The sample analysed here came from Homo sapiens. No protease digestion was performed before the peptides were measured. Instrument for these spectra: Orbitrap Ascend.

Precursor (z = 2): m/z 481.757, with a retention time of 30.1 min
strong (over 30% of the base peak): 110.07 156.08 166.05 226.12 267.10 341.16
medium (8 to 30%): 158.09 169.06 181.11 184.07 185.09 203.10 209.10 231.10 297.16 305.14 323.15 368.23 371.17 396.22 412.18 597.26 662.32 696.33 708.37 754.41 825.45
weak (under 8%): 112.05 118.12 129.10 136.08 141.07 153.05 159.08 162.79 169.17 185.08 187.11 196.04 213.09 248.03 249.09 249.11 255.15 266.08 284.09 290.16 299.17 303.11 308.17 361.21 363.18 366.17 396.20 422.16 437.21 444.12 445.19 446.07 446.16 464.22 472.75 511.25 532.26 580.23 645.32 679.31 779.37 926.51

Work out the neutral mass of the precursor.
By the relation M = (m/z − 1.00728) × 2, M is 961.499 Da.

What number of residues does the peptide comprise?
9 residues in total.

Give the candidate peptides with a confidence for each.
HAVEISAVH
How sure: 0.99

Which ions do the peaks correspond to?
156.08 y1
110.07 immonium H
209.10 b2
708.37 b7
825.45 y8
181.11 a2
754.41 y7
255.15 y2
437.21 b4
290.16 b3-H2O
472.75 prec-H2O++
308.17 b3

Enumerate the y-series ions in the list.
y1, y2, y7 and y8.

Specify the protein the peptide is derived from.
Tudor-interacting repair regulator protein (NUDT16L1, Q9BRJ7), residues 123 to 131.

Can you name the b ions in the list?
b2, b3, b4 and b7.